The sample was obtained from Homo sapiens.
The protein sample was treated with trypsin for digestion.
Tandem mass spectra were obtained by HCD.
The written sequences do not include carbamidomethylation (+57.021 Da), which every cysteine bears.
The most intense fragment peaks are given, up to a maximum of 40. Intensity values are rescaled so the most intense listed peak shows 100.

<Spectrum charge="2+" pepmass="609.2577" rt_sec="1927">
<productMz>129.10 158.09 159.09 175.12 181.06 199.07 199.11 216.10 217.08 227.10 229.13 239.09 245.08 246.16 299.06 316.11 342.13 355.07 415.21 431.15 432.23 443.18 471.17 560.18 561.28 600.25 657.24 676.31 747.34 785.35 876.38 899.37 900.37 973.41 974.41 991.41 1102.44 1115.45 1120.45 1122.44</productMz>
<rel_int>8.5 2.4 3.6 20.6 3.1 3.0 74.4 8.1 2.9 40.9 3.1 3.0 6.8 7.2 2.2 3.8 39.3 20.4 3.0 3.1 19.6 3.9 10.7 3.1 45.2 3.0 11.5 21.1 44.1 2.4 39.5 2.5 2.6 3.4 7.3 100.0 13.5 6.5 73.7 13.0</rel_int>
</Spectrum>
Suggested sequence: PEDEADEWAR - 99%
Modifications: none | Calculated mass: 1216.4996 Da | Error: +1.0 ppm | Explained intensity: 87% | Backbone bonds with an ion: 9 of 9 | Protein: LIM domain-binding protein 3 (LDB3, O75112) | Residues the ladder does not order: none
Peak annotations: 158.09 (y1-NH3), 159.09 (Imm-W), 175.12 (y1), 199.11 (a2), 217.08 (ED-CO internal), 227.10 (b2), 229.13 (y2-NH3), 245.08 (ED internal), 246.16 (y2), 316.11 (DEA internal), 342.13 (b3), 415.21 (y3-NH3), 432.23 (y3), 443.18 (a4), 471.17 (b4), 561.28 (y4), 600.25 (parent-H2O^2), 657.24 (b6), 676.31 (y5), 747.34 (y6), 876.38 (y7), 973.41 (y8-H2O), 991.41 (y8), 1102.44 (y9-H2O), 1120.45 (y9)